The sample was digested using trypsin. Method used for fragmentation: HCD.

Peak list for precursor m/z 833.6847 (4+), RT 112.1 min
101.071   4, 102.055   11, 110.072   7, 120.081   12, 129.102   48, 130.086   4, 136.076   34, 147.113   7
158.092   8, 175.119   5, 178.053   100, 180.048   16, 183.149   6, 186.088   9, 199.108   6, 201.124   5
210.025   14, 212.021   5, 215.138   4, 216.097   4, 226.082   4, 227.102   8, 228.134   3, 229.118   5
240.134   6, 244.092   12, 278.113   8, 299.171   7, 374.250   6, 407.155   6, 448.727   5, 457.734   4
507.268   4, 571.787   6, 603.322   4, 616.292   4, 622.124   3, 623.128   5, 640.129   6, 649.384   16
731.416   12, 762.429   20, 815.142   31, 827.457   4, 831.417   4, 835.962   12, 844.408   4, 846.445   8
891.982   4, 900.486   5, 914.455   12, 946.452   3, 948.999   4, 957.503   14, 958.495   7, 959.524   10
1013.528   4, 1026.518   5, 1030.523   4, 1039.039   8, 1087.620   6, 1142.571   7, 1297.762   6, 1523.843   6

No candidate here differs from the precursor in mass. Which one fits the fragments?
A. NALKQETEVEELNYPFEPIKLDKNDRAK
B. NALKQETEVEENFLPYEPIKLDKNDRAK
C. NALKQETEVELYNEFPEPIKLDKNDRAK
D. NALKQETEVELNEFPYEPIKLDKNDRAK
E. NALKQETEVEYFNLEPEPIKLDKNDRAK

C
Count of matched b and y ions: 19 for A, 17 for B, 23 for C, 18 for D and 19 for E.

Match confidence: very high, 99%
Fragment annotation:
y_1-H2O: 129.10
Y immonium: 136.08
y_13++: 762.43
y_11++: 649.38
y_16++: 957.50
F immonium: 120.08
NE internal: 244.09
y_14++: 835.96
b_8: 914.46
y_6: 731.42
E immonium: 102.06
y_8: 959.52
b_2: 186.09
PE internal: 227.10
y_7: 846.45
YN internal: 278.11
a_2: 158.09
y_17++: 1039.04
b_10: 1142.57
y_1: 147.11
b_3: 299.17
y_11: 1297.76
y_3: 374.25
y_13: 1523.84
PE-CO internal: 199.11
y_9: 1087.62
b_10++: 571.79
YNE internal: 407.16
EV internal: 229.12
y_15++: 900.49
y_2-NH3: 201.12
b_8-H2O++: 448.73
y_16-NH3++: 949.00
b_8++: 457.73
y_1-NH3: 130.09
NE-CO internal: 216.10
y_17-NH3++: 1030.52
Q immonium: 101.07
y_15-NH3++: 891.98
y_5: 603.32
y_14-NH3++: 827.46
NE-H2O internal: 226.08
b_9++: 507.27
b_9: 1013.53